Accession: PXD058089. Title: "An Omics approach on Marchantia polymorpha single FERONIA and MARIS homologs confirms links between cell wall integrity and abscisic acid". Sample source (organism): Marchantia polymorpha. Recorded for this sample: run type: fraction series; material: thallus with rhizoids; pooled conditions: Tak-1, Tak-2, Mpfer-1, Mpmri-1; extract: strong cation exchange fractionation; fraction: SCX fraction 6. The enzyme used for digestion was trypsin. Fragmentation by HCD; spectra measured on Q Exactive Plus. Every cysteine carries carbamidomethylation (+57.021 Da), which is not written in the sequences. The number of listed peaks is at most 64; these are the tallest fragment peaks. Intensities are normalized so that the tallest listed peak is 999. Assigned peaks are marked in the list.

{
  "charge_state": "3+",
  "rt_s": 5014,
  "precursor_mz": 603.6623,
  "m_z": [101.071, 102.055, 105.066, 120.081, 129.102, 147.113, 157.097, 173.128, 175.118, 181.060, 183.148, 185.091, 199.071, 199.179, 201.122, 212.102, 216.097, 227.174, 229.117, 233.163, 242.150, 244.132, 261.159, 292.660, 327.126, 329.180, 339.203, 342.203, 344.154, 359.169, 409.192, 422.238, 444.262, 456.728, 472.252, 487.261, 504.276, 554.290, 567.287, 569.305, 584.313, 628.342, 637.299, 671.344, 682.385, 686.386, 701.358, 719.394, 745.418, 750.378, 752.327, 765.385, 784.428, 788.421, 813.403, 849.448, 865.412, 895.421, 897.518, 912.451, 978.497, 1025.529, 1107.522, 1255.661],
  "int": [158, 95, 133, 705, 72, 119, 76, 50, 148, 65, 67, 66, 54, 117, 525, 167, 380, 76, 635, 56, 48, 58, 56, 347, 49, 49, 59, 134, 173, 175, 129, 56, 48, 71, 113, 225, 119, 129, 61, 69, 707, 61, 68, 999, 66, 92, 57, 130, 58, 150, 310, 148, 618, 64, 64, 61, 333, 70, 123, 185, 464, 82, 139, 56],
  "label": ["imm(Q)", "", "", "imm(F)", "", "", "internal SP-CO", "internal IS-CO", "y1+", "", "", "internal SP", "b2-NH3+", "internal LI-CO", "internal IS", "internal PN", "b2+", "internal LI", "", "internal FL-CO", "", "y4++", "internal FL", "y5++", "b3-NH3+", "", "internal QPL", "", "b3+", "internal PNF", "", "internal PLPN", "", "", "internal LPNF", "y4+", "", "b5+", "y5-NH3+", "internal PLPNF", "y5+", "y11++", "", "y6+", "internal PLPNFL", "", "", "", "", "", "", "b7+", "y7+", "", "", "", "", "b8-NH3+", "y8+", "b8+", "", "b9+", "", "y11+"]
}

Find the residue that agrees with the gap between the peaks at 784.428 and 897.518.
The spacing of 113.090 matches leucine or isoleucine (L/I), whose residue mass is 113.084.

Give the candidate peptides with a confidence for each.
SQQPLPNFLISPPSQR
ID confidence: 0.99

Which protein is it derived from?
Uncharacterized protein (Mp_1g18680, A0AAF6ARM8), residues 597 to 612 (other genes whose proteins hold it: 1).

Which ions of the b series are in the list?
b2, b3, b5, b7, b8 and b9.

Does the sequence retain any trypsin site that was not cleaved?
Missed cleavages: none.